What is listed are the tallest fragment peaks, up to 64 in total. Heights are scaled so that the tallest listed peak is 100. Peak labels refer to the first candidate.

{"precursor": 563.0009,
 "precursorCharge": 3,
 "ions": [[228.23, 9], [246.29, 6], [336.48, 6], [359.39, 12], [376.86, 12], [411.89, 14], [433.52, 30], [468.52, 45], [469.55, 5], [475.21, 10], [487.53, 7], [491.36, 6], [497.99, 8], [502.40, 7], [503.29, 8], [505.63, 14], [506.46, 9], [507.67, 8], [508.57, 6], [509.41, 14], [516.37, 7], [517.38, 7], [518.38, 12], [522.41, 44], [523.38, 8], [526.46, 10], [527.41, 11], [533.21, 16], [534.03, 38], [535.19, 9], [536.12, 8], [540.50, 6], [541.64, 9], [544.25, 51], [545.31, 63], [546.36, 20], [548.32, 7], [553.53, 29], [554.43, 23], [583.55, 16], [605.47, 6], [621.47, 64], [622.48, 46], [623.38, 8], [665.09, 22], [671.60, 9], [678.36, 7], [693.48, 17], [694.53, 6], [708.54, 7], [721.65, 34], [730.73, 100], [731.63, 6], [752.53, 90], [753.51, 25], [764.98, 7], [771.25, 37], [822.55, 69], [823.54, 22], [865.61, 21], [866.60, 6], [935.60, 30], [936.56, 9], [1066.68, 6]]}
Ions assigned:
b2: 228.23
y2: 246.29
y3: 359.39
y6²⁺: 376.86
b8²⁺: 411.89
y7²⁺: 433.52
b9²⁺: 468.52
b5-H2O: 491.36
y8²⁺: 497.99
b5: 509.41
y4: 522.41
y4 isotope: 523.38
b10²⁺: 534.03
b11²⁺: 583.55
b6-NH3: 605.47
y5: 621.47
b12²⁺: 665.09
b7: 693.48
b7 isotope: 694.53
b13²⁺: 721.65
y13²⁺: 730.73
y6: 752.53
y6 isotope: 753.51
b14²⁺: 771.25
b8: 822.55
b8 isotope: 823.54
y7: 865.61
y7 isotope: 866.60
b9: 935.60
b9 isotope: 936.56
b10: 1066.68
Possible peptides: {"INPLALAEIMVYIVK": 0.99}
Calculated monoisotopic mass: 1685.9790 Da
Precursor error: +1.1 ppm
Cleavages seen: 10 of 14
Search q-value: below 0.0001

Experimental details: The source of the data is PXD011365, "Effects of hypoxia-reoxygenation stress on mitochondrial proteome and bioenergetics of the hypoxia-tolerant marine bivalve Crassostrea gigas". Species: Magallana gigas. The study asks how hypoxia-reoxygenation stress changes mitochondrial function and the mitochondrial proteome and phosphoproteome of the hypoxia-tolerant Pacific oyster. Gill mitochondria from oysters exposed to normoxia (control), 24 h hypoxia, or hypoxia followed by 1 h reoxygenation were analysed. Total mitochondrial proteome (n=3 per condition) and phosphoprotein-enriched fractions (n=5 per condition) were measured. Recorded for this sample: material: gill mitochondria; extract: phosphoprotein-enriched mitochondrial proteins. enzyme=trypsin. Fragment m/z values are accurate only to about 0.5.